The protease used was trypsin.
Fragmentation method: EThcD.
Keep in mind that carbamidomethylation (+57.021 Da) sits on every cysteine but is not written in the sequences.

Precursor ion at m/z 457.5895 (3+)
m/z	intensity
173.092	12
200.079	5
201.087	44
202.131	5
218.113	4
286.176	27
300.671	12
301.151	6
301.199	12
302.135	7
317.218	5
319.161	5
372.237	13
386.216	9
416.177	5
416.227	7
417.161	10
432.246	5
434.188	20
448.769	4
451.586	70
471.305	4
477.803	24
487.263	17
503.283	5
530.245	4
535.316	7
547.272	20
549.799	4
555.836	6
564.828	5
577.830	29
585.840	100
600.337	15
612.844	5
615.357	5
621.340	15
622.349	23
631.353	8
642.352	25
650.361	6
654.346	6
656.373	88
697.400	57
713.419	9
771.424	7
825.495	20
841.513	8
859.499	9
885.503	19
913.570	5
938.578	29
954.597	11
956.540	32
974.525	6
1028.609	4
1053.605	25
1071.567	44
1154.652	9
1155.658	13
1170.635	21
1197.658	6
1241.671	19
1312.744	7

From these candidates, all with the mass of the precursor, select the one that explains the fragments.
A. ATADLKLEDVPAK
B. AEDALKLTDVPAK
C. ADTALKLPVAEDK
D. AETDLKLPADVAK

D

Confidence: 99%
Labelled peaks: y11²⁺ at 585.84, precursor-H2O³⁺ at 451.59, z7 at 697.40, c10 at 1071.57, b2 at 201.09, c9 at 956.54, z9 at 938.58, z11²⁺ at 577.83, z10 at 1053.61, z12²⁺ at 642.35, y9²⁺ at 477.80, c11 at 1170.64, c4 at 434.19, z8 at 825.50, c5 at 547.27, c12 at 1241.67, c8 at 885.50, z5 at 487.26, c12²⁺ at 621.34, y6 at 600.34, z11+H at 1155.66, y6²⁺ at 300.67, z3 at 301.20, a2 at 173.09, y9 at 954.60, b4 at 417.16, y7 at 713.42, b7²⁺ at 386.22, z11 at 1154.65, y8 at 841.51, b3 at 302.14, y10²⁺ at 535.32, z4 at 416.23, b7 at 771.42, y12²⁺ at 650.36, y3 at 317.22, c3 at 319.16, y5 at 503.28, z2 at 202.13, y4 at 432.25, c2 at 218.11, b5 at 530.25